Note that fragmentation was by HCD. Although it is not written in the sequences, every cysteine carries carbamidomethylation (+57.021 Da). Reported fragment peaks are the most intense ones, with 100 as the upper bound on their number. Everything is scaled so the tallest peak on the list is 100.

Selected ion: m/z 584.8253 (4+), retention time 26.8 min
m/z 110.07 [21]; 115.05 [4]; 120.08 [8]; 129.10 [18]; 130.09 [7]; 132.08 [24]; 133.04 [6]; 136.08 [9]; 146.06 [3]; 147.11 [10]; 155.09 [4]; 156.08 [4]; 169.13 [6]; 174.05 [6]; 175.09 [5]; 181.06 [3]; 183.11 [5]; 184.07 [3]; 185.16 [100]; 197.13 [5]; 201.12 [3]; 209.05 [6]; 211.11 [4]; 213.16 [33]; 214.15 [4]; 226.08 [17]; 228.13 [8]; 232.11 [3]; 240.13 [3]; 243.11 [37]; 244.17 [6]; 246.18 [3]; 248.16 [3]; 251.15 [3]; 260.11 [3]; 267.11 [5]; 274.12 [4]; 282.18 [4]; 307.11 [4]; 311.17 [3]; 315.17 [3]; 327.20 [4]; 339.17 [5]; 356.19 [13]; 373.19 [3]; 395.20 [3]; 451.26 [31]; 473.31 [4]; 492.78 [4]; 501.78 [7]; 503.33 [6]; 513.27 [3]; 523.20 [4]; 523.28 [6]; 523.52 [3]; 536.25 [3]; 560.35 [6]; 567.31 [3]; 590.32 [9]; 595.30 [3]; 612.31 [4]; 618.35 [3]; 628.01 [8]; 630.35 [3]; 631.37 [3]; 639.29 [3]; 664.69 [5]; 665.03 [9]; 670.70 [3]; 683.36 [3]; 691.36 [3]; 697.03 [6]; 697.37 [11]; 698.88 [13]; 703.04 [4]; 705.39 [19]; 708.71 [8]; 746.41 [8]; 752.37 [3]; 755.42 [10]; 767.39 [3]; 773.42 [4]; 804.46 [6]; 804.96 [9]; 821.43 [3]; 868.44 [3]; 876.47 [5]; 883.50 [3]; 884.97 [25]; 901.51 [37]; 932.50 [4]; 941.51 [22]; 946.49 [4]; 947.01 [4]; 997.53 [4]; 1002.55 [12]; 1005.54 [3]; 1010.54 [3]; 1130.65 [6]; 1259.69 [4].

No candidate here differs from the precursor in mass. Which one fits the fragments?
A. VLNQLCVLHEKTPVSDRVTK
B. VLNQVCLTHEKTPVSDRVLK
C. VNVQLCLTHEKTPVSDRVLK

VLNQLCVLHEKTPVSDRVTK, listed as A.

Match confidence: 0.99
Assignments: [(147.11, "y1 +K"), (248.16, "y2 +T"), (503.33, "y4 +RV"), (705.39, "y6 +SD"), (804.46, "y7 +V"), (901.51, "y8 +P"), (451.26, "y8(2+)"), (1002.55, "y9 +T"), (501.78, "y9(2+)"), (1130.65, "y10 +K"), (1259.69, "y11 +E"), (630.35, "y11(2+)"), (698.88, "y12(2+) +H"), (755.42, "y13(2+) +L"), (804.96, "y14(2+) +V"), (884.97, "y15(2+) +C"), (590.32, "y15(3+)"), (941.51, "y16(2+) +L"), (628.01, "y16(3+)"), (1005.54, "y17(2+) +Q"), (670.70, "y17(3+)"), (708.71, "y18(3+) +N"), (746.41, "y19(3+) +L"), (213.16, "b2 +VL"), (327.20, "b3 +N"), (129.10, "y1-H2O"), (130.09, "y1-NH3"), (883.50, "y8-H2O"), (492.78, "y9-H2O(2+)"), (595.30, "b10-NH3(2+)"), (185.16, "a2"), (169.13, "int(PV-CO)"), (183.11, "int(VT-H2O)"), (197.13, "int(PV)"), (201.12, "int(VT)"), (228.13, "int(LN)"), (232.11, "int(CV-CO)"), (243.11, "int(NQ)"), (251.15, "int(LH)"), (260.11, "int(CV)"), (267.11, "int(HE)"), (274.12, "int(LC)"), (356.19, "int(LNQ)"), (373.19, "int(LCV)"), (395.20, "int(HEK)"), (110.07, "H immonium"), (133.04, "C(cam) immonium")]